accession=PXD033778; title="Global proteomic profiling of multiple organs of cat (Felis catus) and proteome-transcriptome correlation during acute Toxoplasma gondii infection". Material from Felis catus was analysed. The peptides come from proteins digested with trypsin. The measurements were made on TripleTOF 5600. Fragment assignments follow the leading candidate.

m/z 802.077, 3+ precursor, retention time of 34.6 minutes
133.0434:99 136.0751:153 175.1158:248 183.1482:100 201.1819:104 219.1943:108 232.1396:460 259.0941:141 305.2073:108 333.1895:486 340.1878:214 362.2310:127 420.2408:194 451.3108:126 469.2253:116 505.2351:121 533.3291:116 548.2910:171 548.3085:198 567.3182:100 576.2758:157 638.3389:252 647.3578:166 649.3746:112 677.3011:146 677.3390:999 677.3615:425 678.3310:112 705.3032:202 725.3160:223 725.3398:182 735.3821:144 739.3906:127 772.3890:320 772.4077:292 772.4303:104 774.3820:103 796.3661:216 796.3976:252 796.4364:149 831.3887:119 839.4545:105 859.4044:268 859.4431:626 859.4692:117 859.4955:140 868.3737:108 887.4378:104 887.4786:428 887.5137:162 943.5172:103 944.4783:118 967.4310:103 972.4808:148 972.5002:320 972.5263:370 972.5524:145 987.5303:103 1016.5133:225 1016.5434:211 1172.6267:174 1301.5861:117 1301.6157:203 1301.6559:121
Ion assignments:
175.1158: y1+ +R
333.1895: y3+ +GT
576.2758: y5+ +QD
772.3890: y7+ +PV
859.4431: y8+ +S
972.5002: y9+ +L
1172.6267: y11+ +SI
362.2310: b1+ +[+304.2054]-G
548.2910: b3+ +GE
677.3390: b4+ +E
774.3820: b5+ +P
887.4786: b6+ +I
1016.5133: b7+ +E
1301.6157: b10-H2O+
796.3976: prec-NH3+++
469.2253: internal EEPI
Plausible peptides:
1. [+304.2054]-GGEEPIEESSILSPVQDGTR - 99%
PTMs: an iTRAQ 8-plex tag on the N-terminus
Molecular formula: C94[13C]7H166N27[15N]O39
Matched intensity: 39%
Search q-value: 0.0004
Protein: Inositol 1,4,5-trisphosphate receptor (ITPR2, A0ABI7Z502)
Residues: 1148-1167
Neutral mass: 2403.209 Da
Stretches of unproven order: G2-E3, E8-S9, S10-I11, P14-V15, Q16-D17, G18-T19